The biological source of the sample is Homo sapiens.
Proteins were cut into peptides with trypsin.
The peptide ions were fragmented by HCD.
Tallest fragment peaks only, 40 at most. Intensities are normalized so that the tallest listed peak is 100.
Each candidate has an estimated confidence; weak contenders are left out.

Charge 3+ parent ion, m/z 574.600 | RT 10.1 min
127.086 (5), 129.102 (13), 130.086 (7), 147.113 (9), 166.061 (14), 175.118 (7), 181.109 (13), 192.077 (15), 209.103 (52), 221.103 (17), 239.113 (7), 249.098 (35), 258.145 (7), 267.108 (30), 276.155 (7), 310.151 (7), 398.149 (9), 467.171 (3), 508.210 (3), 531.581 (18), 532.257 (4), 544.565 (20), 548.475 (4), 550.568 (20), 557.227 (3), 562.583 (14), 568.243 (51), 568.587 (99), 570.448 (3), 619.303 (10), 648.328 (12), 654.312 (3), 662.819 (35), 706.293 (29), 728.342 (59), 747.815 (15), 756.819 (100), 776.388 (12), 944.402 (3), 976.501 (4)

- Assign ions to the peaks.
  y1-H2O 129.102, y1-NH3 130.086, y1 147.113, a2 239.113, b2-H2O 249.098, y2-H2O 258.145, b2 267.108, y2 276.155, b3 398.149, b4-H2O 467.171, y14³⁺ 531.581, prec-H2O³⁺ 568.587, y11²⁺ 619.303, y5 648.328, y12-NH3²⁺ 654.312, y12²⁺ 662.819, y13²⁺ 728.342, y6 776.388, y8 976.501

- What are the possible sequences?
  EHMSSSSSLQSREEK (90%)